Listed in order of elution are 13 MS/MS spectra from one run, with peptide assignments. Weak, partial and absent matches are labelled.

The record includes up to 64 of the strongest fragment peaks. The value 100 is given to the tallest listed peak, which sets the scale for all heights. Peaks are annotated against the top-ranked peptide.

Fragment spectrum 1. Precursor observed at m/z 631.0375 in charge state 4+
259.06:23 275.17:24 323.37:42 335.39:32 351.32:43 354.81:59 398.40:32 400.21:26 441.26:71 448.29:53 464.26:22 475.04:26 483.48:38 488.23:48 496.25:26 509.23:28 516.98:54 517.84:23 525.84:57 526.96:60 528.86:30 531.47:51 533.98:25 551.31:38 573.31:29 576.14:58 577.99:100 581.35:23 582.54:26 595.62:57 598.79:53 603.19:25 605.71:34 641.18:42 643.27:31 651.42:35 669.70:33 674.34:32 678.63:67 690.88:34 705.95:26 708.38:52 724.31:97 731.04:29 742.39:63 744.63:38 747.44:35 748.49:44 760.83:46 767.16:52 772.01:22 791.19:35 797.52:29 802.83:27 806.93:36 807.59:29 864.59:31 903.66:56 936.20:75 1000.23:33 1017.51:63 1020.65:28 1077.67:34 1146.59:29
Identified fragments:
448.29,y3+
742.39,y5+
807.59,y12++
581.35,y13+++
678.63,y16+++
351.32,b4+
488.23,b5+
651.42,b6+
708.38,b7+
354.81,b7++
724.31,y17+++ or y5-H2O+
Candidate: AAAHHYGAQC[Carbamidomethyl]DKPNKEFM[Oxidation]LC[Carbamidomethyl]R at M+1
How sure: 0.80
Other possibilities: AAAHHYGAQ[Deamidated]C[Carbamidomethyl]DKPNKEFM[Oxidation]LC[Carbamidomethyl]R - 0.05

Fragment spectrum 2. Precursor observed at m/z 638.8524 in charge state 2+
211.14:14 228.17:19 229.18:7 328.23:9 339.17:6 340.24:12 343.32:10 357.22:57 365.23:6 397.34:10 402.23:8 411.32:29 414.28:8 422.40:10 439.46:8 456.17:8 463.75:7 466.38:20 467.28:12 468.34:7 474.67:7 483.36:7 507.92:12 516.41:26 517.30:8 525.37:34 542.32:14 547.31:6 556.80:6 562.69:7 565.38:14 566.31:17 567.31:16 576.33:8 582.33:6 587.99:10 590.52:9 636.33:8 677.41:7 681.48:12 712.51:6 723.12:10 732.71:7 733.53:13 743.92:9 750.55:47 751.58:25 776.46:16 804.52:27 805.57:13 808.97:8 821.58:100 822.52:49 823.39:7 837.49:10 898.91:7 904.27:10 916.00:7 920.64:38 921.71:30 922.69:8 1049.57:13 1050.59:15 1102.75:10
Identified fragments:
466.38,y3+
565.38,y4+
636.33,y5+
750.55,y6+
821.58,y7+
411.32,y7++
920.64,y8+
1049.57,y9+
525.37,y9++
582.33,y10++
228.17,b2+
357.22,b3+
456.17,b4+
712.51,b7+
1102.75,b10+
547.31,y4-H2O+
804.52,y7-NH3+
211.14,b2-NH3+
339.17,b3-H2O+
340.24,b3-NH3+
751.58,y6+ iso1
805.57,y7-NH3+ iso1
822.52,y7+ iso1
Candidate: LNQ[Deamidated]VANAVYKR
How sure: 0.99
Other possibilities: -
Molecular formula: C56H93N17O17; Error: -2.6 ppm; Order taken from the database: Y9-K10

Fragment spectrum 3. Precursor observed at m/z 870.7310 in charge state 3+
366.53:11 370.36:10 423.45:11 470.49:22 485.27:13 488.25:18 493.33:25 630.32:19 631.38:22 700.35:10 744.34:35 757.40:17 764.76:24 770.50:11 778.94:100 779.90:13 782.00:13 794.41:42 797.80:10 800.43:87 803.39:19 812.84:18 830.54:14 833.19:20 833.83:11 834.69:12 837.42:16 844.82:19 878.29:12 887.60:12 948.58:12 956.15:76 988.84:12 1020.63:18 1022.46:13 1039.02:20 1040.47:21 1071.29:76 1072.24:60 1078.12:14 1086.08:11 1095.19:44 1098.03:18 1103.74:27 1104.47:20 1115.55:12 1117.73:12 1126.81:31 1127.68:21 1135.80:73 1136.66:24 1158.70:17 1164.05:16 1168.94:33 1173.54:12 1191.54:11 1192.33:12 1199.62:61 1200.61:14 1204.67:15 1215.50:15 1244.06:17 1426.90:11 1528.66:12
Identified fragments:
493.33,y4+
630.32,y5+
744.34,y6+
1115.55,y9+
956.15,y15++
1020.63,y16++
1071.29,y17++
1135.80,y18++
1199.62,y19++
800.43,y19+++
470.49,b4+
700.35,b6+
757.40,b7+
803.39,b19+++
1040.47,y8-H2O+
1126.81,y18-H2O++
887.60,b8-NH3+
Candidate: IVKETEGM[Oxidation]NYWQGWKNHC[Carbamidomethyl]EGK
How sure: 0.60
Other possibilities: IVKETEGMNYW[Oxidation]QGWKNHC[Carbamidomethyl]EGK - 0.10; something else - 0.30

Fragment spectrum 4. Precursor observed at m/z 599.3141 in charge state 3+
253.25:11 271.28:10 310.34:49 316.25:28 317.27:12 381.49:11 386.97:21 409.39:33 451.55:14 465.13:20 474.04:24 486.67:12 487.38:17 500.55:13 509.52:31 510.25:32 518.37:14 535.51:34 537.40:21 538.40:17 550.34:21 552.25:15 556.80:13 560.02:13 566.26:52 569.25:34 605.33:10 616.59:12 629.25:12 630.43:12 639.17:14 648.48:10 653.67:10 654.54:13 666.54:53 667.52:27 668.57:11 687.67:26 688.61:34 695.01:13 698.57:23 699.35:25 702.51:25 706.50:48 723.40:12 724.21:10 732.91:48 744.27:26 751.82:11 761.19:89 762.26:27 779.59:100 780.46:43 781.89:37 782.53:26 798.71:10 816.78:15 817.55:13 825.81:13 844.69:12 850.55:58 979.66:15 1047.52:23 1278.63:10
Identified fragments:
310.34,y2+
537.40,y4+
666.54,y5+
779.59,y6+
850.55,y7+
979.66,y8+
1278.63,y11+
761.19,y13++
518.37,b4+
605.33,b5+
702.51,b6+
409.39,b7++
474.04,b8++
509.52,b9++
566.26,b10++
687.67,b12++
744.27,b13++
825.81,b14++
648.48,y5-H2O+
316.25,b3-NH3+ or b8+++
667.52,y5+ iso1
780.46,y6+ iso1
Candidate: FKGK[Carbamidomethyl]SPDEALENIYK
How sure: 0.55
Other possibilities: FK[Carbamidomethyl]GKSPDEALENIYK - 0.15; something else - 0.30

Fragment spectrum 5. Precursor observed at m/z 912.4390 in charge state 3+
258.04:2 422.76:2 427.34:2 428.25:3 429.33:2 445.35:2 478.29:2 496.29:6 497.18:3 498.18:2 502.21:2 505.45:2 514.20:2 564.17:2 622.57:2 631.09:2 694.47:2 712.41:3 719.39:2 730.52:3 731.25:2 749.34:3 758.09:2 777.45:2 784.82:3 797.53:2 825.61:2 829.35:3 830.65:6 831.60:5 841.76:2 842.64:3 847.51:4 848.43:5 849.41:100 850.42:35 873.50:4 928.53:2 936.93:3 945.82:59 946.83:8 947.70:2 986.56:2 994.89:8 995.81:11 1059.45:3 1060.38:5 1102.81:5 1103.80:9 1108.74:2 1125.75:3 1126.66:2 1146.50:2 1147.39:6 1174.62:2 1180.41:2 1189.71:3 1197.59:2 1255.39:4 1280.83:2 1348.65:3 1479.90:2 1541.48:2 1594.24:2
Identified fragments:
842.64,y8+
1125.75,y11+
994.89,y19++
1102.81,y21++
847.51,b8+
829.35,b8-H2O+
1126.66,y11+ iso1
Candidate: EVDTSSEVP[Oxidation]ITTM[Oxidation]TSPVSSHITATGR
How sure: 0.35
Other possibilities: something else - 0.65

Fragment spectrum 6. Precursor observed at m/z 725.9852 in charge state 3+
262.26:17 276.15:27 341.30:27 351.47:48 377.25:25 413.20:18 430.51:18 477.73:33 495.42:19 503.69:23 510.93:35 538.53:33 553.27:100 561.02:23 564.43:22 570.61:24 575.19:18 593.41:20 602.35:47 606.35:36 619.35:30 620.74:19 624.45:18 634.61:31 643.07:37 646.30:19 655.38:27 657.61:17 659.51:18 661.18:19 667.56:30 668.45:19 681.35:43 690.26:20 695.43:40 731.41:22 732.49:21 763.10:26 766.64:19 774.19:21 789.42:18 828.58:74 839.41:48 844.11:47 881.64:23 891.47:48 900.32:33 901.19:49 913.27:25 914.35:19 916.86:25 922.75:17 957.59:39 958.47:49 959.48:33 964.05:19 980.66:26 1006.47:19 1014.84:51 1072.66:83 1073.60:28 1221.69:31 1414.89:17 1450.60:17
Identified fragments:
351.47,y3+
681.35,y6+
341.30,y6++
828.58,y7+
957.59,y8+
1072.66,y9+
593.41,y10++
844.11,y14++
900.32,y15++
262.26,b2+
377.25,b3+
619.35,b5+
731.41,b6-NH3+
1073.60,y9+ iso1
Candidate: M[Oxidation]NDLEEKDIDEFQSN[Deamidated]GFK
How sure: 0.98
Other possibilities: -
Molecular formula: C92H138N22O37S; Error: +1.1 ppm; Order taken from the database: M1-N2, E6-D8, Q13-N15, G16-K18

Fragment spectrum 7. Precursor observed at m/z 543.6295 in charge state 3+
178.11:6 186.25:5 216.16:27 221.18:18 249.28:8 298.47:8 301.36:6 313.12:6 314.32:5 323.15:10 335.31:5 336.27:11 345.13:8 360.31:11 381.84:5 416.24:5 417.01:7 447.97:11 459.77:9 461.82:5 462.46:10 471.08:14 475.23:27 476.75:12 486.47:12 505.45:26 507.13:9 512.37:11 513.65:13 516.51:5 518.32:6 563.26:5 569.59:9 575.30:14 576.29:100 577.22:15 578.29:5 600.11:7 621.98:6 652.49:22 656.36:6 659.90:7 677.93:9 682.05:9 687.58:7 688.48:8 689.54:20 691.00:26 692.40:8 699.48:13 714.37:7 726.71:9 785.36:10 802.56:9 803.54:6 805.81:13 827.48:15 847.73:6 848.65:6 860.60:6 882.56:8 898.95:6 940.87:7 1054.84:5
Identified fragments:
360.31,y3+
475.23,y4+
576.29,y5+
802.56,y7+
249.28,b2+
827.48,b7+
471.08,b8++
699.48,b12++
682.05,y12-H2O++
461.82,b8-H2O++
518.32,b9-H2O++
221.18,a2+
577.22,y5+ iso1
Candidate: TFLQHVTLITN[Deamidated]QGR
How sure: 0.85
Other possibilities: TFLQHVTLITNQ[Deamidated]GR - 0.15
Molecular formula: C72H117N21O22; Error: -0.9 ppm; Order taken from the database: T1-F2, L3-T7, G13-R14

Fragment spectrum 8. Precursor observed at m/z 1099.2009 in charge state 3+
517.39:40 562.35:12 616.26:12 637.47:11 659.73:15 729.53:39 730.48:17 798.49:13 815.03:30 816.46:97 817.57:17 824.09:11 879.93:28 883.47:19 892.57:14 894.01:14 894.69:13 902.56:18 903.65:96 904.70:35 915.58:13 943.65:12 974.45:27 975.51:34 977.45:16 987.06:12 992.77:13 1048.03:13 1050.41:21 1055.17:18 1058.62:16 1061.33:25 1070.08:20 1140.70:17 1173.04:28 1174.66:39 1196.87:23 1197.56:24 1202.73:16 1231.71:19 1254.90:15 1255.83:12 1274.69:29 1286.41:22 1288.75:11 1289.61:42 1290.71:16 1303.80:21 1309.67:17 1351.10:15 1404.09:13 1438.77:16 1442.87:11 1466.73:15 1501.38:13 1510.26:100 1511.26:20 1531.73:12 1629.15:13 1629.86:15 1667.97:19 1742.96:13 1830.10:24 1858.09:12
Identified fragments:
517.39,y4+
729.53,y6+
816.46,y7+
903.65,y8+
974.45,y9+
1174.66,y11+
1289.61,y12+
1531.73,y14+
815.03,y15++
1055.17,y19++
879.93,y25+++
1466.73,y28++
1510.26,y29++
1667.97,b16+
1197.56,b23++
798.49,y7-H2O+
1231.71,b24-H2O++
730.48,y6+ iso1
817.57,y7+ iso1
904.70,y8+ iso1
Candidate: YLSPVVGGSQAQHLDN[Deamidated]PELDAEASSPDLQTR
How sure: 0.40
Other possibilities: YLSPVVGGSQAQ[Deamidated]HLDNPELDAEASSPDLQTR - 0.20; YLSPVVGGSQ[Deamidated]AQHLDNPELDAEASSPDLQTR - 0.15; YLSPVVGGSQAQHLDNPELDAEASSPDLQTR at M+1 - 0.05; something else - 0.20

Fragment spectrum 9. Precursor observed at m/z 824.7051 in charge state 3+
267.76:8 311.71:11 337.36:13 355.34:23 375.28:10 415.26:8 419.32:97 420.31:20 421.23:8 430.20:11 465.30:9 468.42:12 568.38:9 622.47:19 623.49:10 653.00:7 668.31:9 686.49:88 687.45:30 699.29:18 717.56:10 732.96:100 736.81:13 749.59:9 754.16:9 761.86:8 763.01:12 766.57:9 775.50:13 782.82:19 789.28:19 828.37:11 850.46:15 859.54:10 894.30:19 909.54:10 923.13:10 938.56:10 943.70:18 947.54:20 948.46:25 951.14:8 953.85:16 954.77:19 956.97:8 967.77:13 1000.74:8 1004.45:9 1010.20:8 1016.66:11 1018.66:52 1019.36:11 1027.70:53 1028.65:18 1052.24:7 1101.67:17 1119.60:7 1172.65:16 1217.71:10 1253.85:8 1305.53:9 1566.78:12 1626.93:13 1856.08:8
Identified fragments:
419.32,y3+
686.49,y6+
947.54,y8+
1018.66,y9+
782.82,y14++
749.59,b6+
375.28,b6++
909.54,b7+
1626.93,b14+
894.30,b15++
1027.70,b18++
420.31,y3+ iso1
687.45,y6+ iso1
Candidate: VKDC[Carbamidomethyl]VFC[Carbamidomethyl]ELTDSATC[Carbamidomethyl]PGIPM[Oxidation]R
How sure: 0.80
Other possibilities: VKDC[Carbamidomethyl]VFC[Carbamidomethyl]ELTDSATC[Carbamidomethyl]PGIP[Oxidation]MR - 0.05
Protein's organism: Sus scrofa

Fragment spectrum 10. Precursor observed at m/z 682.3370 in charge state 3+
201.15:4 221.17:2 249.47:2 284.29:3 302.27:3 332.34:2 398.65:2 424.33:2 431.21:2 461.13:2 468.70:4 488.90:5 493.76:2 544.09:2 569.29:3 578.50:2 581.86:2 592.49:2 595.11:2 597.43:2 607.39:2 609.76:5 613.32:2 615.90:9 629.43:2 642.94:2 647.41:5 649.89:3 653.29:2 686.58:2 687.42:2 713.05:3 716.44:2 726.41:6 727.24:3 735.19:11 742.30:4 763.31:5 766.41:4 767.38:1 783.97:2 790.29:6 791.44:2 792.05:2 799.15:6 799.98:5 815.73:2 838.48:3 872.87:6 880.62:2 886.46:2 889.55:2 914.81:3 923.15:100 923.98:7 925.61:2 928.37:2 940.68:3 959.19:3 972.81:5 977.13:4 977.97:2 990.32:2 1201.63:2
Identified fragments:
468.70,y8++
735.19,y12++
799.15,y13++
923.15,y15++
615.90,y15+++
201.15,b2+
302.27,b3+
431.21,b4-H2O+
Candidate: TVTFQQFQEAM[Dioxidation]KELGQK
How sure: 0.85
Other possibilities: something else - 0.15
Molecular formula: C89H141N23O30S; Error: -2.1 ppm; Protein's organism: Sus scrofa; Order taken from the database: T1-V2, Q6-E9, A10-K17

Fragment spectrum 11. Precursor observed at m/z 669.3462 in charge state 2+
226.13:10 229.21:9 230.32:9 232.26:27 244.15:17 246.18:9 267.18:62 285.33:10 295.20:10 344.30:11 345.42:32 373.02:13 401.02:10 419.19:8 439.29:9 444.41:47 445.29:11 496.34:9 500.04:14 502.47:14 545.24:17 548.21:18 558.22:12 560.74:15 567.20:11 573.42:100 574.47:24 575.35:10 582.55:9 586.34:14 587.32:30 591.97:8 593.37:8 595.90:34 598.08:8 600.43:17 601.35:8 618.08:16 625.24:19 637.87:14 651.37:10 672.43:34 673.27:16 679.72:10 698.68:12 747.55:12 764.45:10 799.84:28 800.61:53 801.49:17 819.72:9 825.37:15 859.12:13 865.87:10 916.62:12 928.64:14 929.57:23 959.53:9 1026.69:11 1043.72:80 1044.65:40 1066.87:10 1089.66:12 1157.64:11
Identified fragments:
232.26,y2+
345.42,y3+
444.41,y4+
573.42,y5+
672.43,y6+
800.61,y7+
401.02,y7++
928.64,y8+
1043.72,y9+
595.90,y10++
295.20,b2+
747.55,b6-H2O+
1089.66,b9-NH3+
267.18,a2+
445.29,y4+ iso1
574.47,y5+ iso1
673.27,y6+ iso1
801.49,y7+ iso1
1044.65,y9+ iso1
Candidate: FFN[Deamidated]QQVEVLGR
How sure: 0.45
Other possibilities: FFNQ[Deamidated]QVEVLGR - 0.35; FFNQQ[Deamidated]VEVLGR - 0.15
Protein's organism: Sus scrofa

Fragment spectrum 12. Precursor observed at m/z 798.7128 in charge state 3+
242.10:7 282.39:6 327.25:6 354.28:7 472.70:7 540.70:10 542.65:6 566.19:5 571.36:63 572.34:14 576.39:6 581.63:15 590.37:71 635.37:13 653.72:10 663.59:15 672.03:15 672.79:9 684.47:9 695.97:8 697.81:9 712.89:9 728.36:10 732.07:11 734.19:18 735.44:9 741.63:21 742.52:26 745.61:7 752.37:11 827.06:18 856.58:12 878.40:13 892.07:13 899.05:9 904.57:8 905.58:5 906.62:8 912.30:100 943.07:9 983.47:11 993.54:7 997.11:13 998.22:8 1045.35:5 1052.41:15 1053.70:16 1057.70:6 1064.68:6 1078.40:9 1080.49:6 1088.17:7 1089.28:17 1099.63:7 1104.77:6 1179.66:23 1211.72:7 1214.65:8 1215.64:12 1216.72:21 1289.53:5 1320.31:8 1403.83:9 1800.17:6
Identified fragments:
571.36,y6+
684.47,y7+
741.63,y8+
904.57,y9+
1214.65,y11+
1080.49,b10+
540.70,b10++
1179.66,b11+
590.37,b11++
672.03,b12++
745.61,b13++
827.06,b14++
912.30,b16++
581.63,b11-H2O++
572.34,y6+ iso1
905.58,y9+ iso1
Candidate: DSHHPASSFNVYFYGIPQGAKA at M+1
How sure: 0.45
Other possibilities: DSHHPASSFNVYFYGIPQ[Deamidated]GAKA - 0.15; something else - 0.40

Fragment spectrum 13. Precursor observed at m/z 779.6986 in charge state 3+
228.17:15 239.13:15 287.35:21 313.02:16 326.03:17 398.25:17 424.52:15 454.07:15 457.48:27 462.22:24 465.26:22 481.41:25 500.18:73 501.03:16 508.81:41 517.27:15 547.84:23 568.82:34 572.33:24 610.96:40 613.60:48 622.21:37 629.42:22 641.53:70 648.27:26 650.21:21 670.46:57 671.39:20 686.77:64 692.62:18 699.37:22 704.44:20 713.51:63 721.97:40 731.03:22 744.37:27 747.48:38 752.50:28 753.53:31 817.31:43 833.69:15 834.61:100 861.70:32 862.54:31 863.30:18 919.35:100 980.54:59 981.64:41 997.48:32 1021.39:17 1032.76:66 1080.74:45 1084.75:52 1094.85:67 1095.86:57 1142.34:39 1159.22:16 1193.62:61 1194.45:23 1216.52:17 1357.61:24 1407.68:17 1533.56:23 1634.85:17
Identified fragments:
500.18,y5+
613.60,y6+
670.46,y7+
833.69,y8+
572.33,y10++
622.21,y11++
834.61,b14++
919.35,b16++
980.54,y9+ or b9+
1357.61,b12+ or y12+
501.03,y5+ iso1
671.39,y7+ iso1
Candidate: ESHHPASSFN[Deamidated]VYFYGIPQGAK
How sure: 0.35
Other possibilities: ESHHPASSFNVYFYGIPQ[Deamidated]GAK - 0.10; something else - 0.55

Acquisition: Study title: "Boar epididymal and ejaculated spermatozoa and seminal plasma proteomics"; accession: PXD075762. The specimen is from Sus scrofa domesticus. Sample details: strain: Pietrain; material: ejaculated spermatozoa; health: mature fertile; fraction: gel band 16; extract: SDS extraction, SDS-PAGE in-gel tryptic digest. Enzymatic digestion was performed using trypsin. Instrument used: LTQ Orbitrap Velos. Fragmentation used: CID. MS2 resolution: low (0.5 m/z tolerance).